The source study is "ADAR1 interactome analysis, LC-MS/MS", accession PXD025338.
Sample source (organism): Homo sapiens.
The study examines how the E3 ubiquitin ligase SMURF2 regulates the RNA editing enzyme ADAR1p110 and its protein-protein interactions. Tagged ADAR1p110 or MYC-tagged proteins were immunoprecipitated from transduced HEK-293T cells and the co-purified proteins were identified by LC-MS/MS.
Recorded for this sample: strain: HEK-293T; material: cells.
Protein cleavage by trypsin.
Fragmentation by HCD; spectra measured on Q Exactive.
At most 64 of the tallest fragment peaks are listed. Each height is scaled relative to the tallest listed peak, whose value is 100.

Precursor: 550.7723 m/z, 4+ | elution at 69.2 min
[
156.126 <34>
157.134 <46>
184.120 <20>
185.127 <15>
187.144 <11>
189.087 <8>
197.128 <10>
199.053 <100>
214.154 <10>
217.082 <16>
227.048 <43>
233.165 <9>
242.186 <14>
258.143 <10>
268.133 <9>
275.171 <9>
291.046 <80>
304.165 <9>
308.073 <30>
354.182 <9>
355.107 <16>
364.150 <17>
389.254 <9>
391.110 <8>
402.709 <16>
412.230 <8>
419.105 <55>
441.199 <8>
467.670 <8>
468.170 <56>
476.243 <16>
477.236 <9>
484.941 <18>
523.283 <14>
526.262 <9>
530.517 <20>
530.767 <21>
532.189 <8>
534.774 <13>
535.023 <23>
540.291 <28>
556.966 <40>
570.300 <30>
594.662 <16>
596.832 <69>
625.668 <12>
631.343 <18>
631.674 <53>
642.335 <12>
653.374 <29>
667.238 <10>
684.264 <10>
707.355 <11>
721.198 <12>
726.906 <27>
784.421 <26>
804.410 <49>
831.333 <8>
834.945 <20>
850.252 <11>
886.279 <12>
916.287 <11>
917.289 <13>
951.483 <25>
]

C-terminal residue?
K, lysine.

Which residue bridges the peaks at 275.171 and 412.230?
The gap is 137.059, which matches histidine (H), residue mass 137.059.

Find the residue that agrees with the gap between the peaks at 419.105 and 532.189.
Gap 113.084: leucine or isoleucine (L/I), residue mass 113.084.

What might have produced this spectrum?
C[Pyro-carbamidomethyl]M[Oxidation]QLTDFILKFPHSAHQK, 0.90

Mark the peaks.
189.087 -> int TD-CO, 217.082 -> int TD, 227.048 -> b2-CH4SO, 242.186 -> int LK, 258.143 -> y2-NH3, 275.171 -> y2, 291.046 -> b2, 354.182 -> y6²⁺, 355.107 -> b3-CH4SO, 364.150 -> int TDF, 389.254 -> int LKF, 391.110 -> a3, 402.709 -> y7²⁺, 412.230 -> y3, 419.105 -> b3, 476.243 -> y8²⁺, 477.236 -> int LTDF, 484.941 -> y12³⁺, 523.283 -> y13³⁺, 532.189 -> b4, 534.774 -> p-CH4SO⁴⁺, 535.023 -> p-CH4SO⁴⁺ isotope, 540.291 -> y9²⁺, 556.966 -> y14³⁺, 570.300 -> y5, 594.662 -> y15³⁺, 596.832 -> y10²⁺, 653.374 -> y11²⁺, 684.264 -> b6-CH4SO, 707.355 -> y6, 726.906 -> y12²⁺, 784.421 -> y13²⁺, 804.410 -> y7, 831.333 -> b7-CH4SO, 834.945 -> y14²⁺, 951.483 -> y8

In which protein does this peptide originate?
Large ribosomal subunit protein eL14 (RPL14, P50914), residues 54 to 71.

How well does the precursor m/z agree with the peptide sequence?
The calculated value is m/z 550.7724, and the resulting error is -0.2 ppm.

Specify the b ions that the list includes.
b2, b3 and b4.

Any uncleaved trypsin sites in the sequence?
Cleavage was missed after K10, for a total of 1.